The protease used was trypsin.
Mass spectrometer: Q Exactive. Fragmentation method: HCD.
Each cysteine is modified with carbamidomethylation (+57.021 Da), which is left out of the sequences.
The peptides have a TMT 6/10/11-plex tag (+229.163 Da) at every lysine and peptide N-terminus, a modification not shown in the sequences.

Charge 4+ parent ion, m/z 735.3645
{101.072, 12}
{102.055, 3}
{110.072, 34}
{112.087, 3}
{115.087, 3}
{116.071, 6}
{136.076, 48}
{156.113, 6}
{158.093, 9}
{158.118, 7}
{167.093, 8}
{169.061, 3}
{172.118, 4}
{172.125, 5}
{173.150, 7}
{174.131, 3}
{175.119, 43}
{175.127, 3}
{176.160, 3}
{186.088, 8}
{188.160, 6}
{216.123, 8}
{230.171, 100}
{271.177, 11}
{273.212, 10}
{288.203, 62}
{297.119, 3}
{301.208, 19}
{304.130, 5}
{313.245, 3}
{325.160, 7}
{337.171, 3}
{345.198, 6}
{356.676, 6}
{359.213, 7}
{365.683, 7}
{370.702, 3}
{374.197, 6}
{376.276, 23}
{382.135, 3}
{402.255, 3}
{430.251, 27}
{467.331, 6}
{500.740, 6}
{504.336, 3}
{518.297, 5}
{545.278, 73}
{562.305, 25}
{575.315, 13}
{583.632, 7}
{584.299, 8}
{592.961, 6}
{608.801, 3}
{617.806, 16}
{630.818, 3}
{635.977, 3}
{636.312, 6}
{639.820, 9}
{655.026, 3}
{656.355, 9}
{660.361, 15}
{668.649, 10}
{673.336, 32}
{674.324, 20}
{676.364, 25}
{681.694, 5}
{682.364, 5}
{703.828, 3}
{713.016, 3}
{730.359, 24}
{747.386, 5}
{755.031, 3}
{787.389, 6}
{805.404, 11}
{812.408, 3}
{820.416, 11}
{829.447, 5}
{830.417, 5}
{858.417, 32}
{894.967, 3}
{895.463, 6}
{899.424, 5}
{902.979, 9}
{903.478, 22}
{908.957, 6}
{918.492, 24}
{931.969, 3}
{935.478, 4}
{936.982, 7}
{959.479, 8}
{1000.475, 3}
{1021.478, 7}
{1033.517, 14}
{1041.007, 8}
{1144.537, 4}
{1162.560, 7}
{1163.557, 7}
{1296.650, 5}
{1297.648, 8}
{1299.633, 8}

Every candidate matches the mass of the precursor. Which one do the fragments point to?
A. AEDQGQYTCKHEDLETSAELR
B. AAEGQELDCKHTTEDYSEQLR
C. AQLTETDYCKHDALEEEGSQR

Choice A, AEDQGQYTCKHEDLETSAELR. The counts of b and y ions that match are 23 for A, 3 for B and 3 for C.

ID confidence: 0.99
What each peak is: 101.072 Imm-Q, 102.055 Imm-E, 110.072 Imm-H, 112.087 Imm-R-NH3, 136.076 Imm-Y, 158.093 y1-NH3, 175.119 y1, 186.088 internal QG, 230.171 tag ion, 271.177 y2-NH3, 273.212 a1, 288.203 y2, 301.208 b1, 382.135 internal HED, 402.255 a2, 430.251 b2, 518.297 internal CK, 545.278 b3, 575.315 y5, 592.961 b11+++, 635.977 b12+++, 636.312 b12+++ M+1, 673.336 b4, 674.324 b13+++, 676.364 y6, 730.359 b5, 755.031 b15+++, 787.389 y7-H2O, 805.404 y7, 820.416 b10++, 830.417 a6, 858.417 b6, 908.957 y13++, 918.492 y8, 959.479 y14++, 1021.478 b7, 1033.517 y9, 1041.007 y15++, 1162.560 y10, 1163.557 y10 M+1